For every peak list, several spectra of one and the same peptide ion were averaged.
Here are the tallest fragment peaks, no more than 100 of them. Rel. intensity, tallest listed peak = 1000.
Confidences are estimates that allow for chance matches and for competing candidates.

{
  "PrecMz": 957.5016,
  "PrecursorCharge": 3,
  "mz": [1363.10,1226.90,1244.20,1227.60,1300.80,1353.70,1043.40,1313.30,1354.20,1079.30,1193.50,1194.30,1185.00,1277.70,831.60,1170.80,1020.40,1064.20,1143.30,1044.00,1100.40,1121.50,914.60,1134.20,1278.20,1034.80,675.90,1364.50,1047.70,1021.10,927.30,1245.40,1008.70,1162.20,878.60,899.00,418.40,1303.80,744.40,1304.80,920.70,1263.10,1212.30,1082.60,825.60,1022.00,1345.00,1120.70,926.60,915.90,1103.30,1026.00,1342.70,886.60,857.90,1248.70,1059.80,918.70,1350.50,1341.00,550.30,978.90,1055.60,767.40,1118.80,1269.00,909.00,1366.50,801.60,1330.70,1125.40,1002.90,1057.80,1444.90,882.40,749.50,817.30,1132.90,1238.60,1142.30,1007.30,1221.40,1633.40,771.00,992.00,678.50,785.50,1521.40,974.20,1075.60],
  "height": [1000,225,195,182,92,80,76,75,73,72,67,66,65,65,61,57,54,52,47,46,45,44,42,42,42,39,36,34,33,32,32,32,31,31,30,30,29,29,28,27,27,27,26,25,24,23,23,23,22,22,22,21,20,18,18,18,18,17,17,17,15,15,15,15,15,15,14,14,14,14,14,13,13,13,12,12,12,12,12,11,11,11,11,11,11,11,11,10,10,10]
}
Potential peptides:
- GGGVITTQAEC[Carbamidomethyl]M[Oxidation]WIHLGVISNVLTAVK	confident
Mods: carbamidomethylation on C11 and oxidation on M12; Calculated mass: 2869.4830 Da; Share of listed intensity explained: 50%; Backbone bonds with an ion: 14 of 26; Protein: Spermidine synthase (SPBC12C2.07c, Q09741); Position in protein: 194-220; Organism: Schizosaccharomyces pombe; Order taken from the database: G1-V4, A9-C11, W13-I14, H15-I19, N21-V22
Peak identities:
- 418.40: y4
- 675.90: y13^2
- 825.60: y15^2
- 831.60: y8
- 899.00: y16^2
- 926.60: y9-H2O
- 1064.20: b20^2
- 1079.30: y19^2
- 1143.30: y20^2
- 1170.80: b22^2
- 1226.90: b23^2
- 1244.20: y22^2
- 1277.70: b24^2
- 1300.80: y23^2
- 1313.30: b25^2
- 1363.10: b26^2

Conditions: The sample derives from Schizosaccharomyces pombe. MS/MS fragmentation: CID. Low-resolution MS/MS; allow 0.5 m/z on fragment masses.